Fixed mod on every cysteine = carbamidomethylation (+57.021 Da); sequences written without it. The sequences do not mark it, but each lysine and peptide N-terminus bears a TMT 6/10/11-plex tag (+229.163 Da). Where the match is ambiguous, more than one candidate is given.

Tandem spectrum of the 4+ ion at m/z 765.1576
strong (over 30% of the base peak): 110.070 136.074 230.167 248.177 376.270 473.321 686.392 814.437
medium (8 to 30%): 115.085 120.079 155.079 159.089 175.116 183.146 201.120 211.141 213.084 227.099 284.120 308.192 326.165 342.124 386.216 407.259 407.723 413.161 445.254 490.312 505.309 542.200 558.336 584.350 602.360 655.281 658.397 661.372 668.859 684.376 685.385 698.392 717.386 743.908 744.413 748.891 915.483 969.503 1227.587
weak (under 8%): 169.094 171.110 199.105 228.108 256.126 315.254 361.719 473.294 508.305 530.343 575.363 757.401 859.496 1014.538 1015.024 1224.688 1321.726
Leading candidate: GTGLQPGEEELPDIAPPLVTPDEPK 99%
PTMs: only the fixed ones
Molecular formula: C131[13C]8H223N29[15N]2O45
Calculated mass: 3056.6323 Da
Error: -10.1 ppm
Bond coverage: 13 of 24
Residues the ladder does not order: G1-G3, P6-E8, L11-A15, P17-V19
What each peak is: 686.392 b5, 473.321 y2, 230.167 intact tag, 376.270 y1, 814.437 y5, 213.084 internal PD, 558.336 b4, 661.372 y10++, 602.360 y3, 413.161 internal PGEE, 915.483 y6, 1227.587 b10, 155.079 internal PG, 227.099 internal EP, 717.386 y4, 284.120 internal PGE, 326.165 internal LPD, 542.200 internal PGEEE, 658.397 a5, 407.723 y5++, 308.192 internal PPL, 342.124 internal PDE, 584.350 y3-H2O, 211.141 internal LP, 407.259 internal PPLV, 969.503 b8, 183.146 internal LP-CO, 201.120 internal VT, 445.254 b3, 655.281 internal PGEEEL, 508.305 internal PPLVT, 1321.726 y10, 530.343 a4, 169.094 internal AP, 171.110 internal GL, 1224.688 y9, 199.105 internal TP

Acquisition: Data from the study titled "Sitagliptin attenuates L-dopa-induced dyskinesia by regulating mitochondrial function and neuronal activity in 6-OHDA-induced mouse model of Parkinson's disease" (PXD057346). The sample was sourced from Mus musculus. Recorded for this sample: run type: fraction series; material: striatum; mixed conditions: vehicle + L-dopa and sitagliptin + L-dopa; fraction: fraction 07. Digestion enzyme: trypsin. Setup: Orbitrap Exploris 240, HCD.